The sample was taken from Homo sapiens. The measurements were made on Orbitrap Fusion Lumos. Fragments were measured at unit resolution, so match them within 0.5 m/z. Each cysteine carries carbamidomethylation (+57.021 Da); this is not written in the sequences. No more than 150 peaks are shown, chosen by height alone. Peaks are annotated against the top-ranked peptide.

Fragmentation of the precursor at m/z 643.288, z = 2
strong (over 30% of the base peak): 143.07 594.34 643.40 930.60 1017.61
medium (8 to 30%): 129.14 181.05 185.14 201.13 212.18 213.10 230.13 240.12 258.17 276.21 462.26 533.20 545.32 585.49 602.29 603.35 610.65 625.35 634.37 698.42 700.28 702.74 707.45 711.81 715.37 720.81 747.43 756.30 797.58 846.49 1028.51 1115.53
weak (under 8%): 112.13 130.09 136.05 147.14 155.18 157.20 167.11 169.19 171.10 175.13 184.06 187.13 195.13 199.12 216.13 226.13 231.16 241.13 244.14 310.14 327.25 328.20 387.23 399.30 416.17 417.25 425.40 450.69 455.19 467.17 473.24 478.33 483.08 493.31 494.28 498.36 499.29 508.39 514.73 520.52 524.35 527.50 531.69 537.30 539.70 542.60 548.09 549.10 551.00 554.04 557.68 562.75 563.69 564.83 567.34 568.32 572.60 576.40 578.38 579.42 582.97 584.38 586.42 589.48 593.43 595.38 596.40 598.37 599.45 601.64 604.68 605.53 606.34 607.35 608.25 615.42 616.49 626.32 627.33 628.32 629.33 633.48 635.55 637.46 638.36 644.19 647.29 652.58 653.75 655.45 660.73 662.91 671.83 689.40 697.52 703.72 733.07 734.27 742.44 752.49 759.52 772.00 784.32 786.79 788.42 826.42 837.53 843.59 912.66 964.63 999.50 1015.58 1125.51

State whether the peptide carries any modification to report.
Yes. Reportable: phosphorylation on T10.

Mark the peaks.
129.14 y1-H2O | 147.14 y1 | 216.13 a2 | 226.13 b2-H2O | 230.13 y2-H3PO4 | 244.14 b2 | 473.24 y4-H3PO4 | 545.32 b5 | 594.34 precursor-H3PO4^2 | 602.29 b6 | 603.35 b6 isotope | 634.37 precursor-H2O^2 | 698.42 b7-NH3 | 715.37 b7 | 756.30 y7-H3PO4 | 826.42 b8-NH3

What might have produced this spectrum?
QDTSLGIQDT(+79.97)K
Probability: 99%
Competing matches: none in contention

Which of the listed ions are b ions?
b2, b5, b6 and b7.

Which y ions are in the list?
y1.

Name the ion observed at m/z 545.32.
Assignment for m/z 545.32: b5, i.e. the first 5 residues (QDTSL), charge 1+.